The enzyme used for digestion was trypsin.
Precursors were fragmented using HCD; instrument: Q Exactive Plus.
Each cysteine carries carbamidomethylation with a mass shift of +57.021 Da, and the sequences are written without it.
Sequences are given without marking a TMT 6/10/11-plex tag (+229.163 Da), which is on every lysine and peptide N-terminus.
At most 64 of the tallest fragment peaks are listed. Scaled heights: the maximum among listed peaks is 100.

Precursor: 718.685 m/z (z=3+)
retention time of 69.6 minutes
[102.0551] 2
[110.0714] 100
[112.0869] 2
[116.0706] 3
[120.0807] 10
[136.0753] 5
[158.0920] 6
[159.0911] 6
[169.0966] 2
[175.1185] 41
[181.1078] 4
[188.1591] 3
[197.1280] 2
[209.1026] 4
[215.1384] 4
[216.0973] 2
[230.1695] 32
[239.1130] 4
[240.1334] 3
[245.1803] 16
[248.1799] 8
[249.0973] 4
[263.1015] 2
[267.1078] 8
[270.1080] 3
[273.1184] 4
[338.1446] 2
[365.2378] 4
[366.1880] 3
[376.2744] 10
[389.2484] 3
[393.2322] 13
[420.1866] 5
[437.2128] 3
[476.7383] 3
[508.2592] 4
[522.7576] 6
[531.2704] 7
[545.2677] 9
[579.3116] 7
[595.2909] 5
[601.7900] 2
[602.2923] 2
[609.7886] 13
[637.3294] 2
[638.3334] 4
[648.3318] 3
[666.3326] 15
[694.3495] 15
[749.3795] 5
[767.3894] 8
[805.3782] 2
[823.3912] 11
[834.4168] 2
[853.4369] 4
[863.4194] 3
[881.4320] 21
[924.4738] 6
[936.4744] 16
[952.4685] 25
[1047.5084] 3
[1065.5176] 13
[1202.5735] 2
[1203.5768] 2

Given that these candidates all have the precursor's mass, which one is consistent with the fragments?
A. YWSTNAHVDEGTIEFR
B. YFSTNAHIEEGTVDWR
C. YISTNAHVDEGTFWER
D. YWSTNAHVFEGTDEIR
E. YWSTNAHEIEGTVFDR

Choose E, YWSTNAHEIEGTVFDR.

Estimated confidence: 99%
Assignments: 102.0551: imm E; 110.0714: imm H; 112.0869: imm R-NH3; 120.0807: imm F; 136.0753: imm Y; 158.0920: y1-NH3; 159.0911: imm W; 175.1185: y1; 181.1078: int(AH-CO); 209.1026: int(AH); 216.0973: int(TN); 230.1695: whole tag; 239.1130: int(HE-CO); 249.0973: int(HE-H2O); 263.1015: int(FD); 267.1078: int(HE); 273.1184: y2-NH3; 338.1446: int(AHE); 365.2378: a1; 393.2322: b1; 420.1866: y3-NH3; 437.2128: y3; 545.2677: b7(2+); 579.3116: b2; 601.7900: y10(2+); 602.2923: y10(2+) M+1; 609.7886: b8(2+); 637.3294: y5; 648.3318: b3-H2O; 694.3495: y6; 749.3795: b4-H2O; 767.3894: b4; 805.3782: y7-H2O; 823.3912: y7; 853.4369: a5; 863.4194: b5-H2O; 881.4320: b5; 924.4738: a6; 936.4744: y8; 952.4685: b6; 1047.5084: y9-H2O; 1065.5176: y9; 1202.5735: y10; 1203.5768: y10 M+1